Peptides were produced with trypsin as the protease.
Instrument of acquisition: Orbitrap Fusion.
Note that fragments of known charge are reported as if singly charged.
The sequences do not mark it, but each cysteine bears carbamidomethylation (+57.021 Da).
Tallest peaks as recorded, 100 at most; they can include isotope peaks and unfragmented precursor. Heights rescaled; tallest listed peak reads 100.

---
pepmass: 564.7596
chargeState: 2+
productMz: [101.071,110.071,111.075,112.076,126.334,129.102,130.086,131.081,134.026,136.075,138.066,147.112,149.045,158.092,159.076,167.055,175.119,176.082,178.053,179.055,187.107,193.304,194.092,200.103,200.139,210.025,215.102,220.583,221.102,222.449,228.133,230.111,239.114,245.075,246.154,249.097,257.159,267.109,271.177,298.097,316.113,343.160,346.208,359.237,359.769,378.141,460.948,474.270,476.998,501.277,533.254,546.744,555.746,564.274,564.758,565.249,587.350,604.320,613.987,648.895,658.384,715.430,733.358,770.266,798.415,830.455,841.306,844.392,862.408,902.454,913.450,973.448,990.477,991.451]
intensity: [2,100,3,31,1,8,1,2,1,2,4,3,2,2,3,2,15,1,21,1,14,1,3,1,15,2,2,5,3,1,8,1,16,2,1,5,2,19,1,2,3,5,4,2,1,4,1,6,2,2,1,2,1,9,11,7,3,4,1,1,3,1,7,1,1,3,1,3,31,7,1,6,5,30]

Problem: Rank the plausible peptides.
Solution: HEEEMNALR [near certain]

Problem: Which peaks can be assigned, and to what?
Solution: 175.119 y1+, 359.237 y3+, 604.320 y5+, 733.358 y6+, 862.408 y7+, 991.451 y8+, 267.109 b2+, 770.266 b6+, 841.306 b7+, 158.092 y1-NH3+, 271.177 y2-NH3+, 844.392 y7-H2O+, 973.448 y8-H2O+, 249.097 b2-H2O+, 378.141 b3-H2O+, 239.114 a2+, 555.746 precursor-H2O++, 564.758 precursor++, 110.071 Imm-H, 111.075 Imm-H 13C

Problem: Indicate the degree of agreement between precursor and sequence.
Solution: The computed m/z is 564.7588; the error is therefore +1.5 ppm.

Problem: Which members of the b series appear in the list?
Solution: b2, b6 and b7.

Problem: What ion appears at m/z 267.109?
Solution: m/z 267.109 is assigned as b2+, that is, the first 2 residues (HE), charge 1+.

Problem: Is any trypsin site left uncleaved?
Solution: Missed sites: 0.